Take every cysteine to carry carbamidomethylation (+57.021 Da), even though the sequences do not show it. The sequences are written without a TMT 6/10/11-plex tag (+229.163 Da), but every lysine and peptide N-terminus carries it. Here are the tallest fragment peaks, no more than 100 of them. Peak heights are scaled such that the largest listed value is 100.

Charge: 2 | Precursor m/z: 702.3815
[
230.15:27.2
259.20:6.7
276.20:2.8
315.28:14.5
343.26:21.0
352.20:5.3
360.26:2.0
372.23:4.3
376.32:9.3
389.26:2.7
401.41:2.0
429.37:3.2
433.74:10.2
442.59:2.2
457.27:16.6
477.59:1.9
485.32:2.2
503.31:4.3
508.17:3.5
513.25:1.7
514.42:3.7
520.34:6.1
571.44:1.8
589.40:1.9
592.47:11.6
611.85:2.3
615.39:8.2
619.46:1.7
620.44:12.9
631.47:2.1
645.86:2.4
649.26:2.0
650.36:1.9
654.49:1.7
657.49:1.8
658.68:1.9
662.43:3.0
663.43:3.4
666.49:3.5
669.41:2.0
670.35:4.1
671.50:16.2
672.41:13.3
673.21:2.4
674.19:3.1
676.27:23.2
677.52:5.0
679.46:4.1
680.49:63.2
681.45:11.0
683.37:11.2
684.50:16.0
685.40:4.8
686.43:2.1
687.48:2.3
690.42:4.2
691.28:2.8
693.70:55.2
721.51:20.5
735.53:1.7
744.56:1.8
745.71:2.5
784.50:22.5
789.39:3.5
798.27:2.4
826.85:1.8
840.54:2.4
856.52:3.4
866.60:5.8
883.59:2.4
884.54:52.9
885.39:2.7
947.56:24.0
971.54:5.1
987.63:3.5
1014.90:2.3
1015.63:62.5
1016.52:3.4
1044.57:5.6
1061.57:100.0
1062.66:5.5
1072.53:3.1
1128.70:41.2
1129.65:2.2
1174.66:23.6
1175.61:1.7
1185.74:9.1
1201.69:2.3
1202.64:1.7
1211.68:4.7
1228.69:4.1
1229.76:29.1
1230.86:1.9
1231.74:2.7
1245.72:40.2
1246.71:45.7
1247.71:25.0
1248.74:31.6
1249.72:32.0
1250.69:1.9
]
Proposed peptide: INYTYMLTR [very strong]
PTMs: only the fixed ones; Calculated mass: 1402.7482 Da; Matched intensity: 52%; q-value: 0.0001; Protein's organism: Homo sapiens; Measured neutral mass: 1402.748 Da
Peak identities: 276.20 y2 +TR, 389.26 y3 +L, 520.34 y4 +M, 683.37 y5 +Y, 784.50 y6 +T, 947.56 y7 +Y, 1061.57 y8 +N, 343.26 b1 +I, 457.27 b2 +N, 620.44 b3 +Y, 721.51 b4 +T, 884.54 b5 +Y, 1015.63 b6 +M, 1128.70 b7 +L, 1229.76 b8 +T, 259.20 y2-NH3, 372.23 y3-NH3, 503.31 y4-NH3, 666.49 y5-NH3, 1044.57 y8-NH3, 866.60 b5-H2O, 1211.68 b8-H2O, 315.28 a1, 429.37 a2, 592.47 a3, 856.52 a5, 987.63 a6, 1201.69 a8, 693.70 parent-H2O++, 885.39 b5 13C, 1016.52 b6 13C, 1062.66 y8 13C, 1129.65 b7 13C, 1230.86 b8 13C

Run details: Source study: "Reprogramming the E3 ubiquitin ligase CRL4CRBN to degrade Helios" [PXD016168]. The biological source of the sample is Homo sapiens. Recorded for this sample: run type: fraction series; strain: Jurkat; material: cells; health: T-cell acute lymphoblastic leukemia cell line; time: 4 hours; tmt channels: vehicle (DMSO) x3, ALV1 1 µM, ALV2 1 µM; fraction: 21. Proteins were digested with trypsin. Run on Orbitrap Fusion Lumos, fragmented with CID. MS2 resolution: low (0.5 m/z tolerance).